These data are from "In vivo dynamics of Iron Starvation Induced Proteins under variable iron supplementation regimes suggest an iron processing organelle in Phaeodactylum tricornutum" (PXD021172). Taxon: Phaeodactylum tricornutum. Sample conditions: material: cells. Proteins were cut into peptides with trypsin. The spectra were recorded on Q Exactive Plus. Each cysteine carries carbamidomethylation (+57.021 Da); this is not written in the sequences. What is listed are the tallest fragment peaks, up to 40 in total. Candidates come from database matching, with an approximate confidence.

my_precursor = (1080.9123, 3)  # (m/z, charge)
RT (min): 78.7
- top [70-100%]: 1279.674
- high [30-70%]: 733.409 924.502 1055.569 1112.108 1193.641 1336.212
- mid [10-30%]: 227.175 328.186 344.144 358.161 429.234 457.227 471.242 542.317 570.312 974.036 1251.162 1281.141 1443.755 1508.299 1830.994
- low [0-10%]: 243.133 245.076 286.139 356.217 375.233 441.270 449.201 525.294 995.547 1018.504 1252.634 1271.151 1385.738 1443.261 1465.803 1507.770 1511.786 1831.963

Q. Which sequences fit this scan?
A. {"ILEDVLGDYLYVPAVDVSQRPLPSPESLR": "99%"}

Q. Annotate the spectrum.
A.
227.175,b2
243.133,internal LE
245.076,internal ED
286.139,internal LGD
328.186,internal DVL
344.144,internal EDV
356.217,b3
358.161,internal LED
375.233,y3
449.201,internal LGDY
457.227,internal LEDV
471.242,b4
542.317,a5
570.312,b5
733.409,y13++
924.502,y17++
974.036,y18++
995.547,y9
1018.504,b9
1055.569,y19++
1112.108,y20++
1193.641,y21++
1251.162,y22++
1271.151,y23-NH3++
1279.674,y23++
1336.212,y24++
1385.738,y25++
1443.261,y26++
1443.755,y26++ 13C
1465.803,y13
1507.770,y27++

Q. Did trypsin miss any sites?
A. Missed sites: 0.

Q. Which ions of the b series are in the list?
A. b2, b3, b4, b5 and b9.

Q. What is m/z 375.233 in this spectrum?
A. m/z: 375.233 | Ion: y3 | Description: the last 3 residues (SLR), charge 1+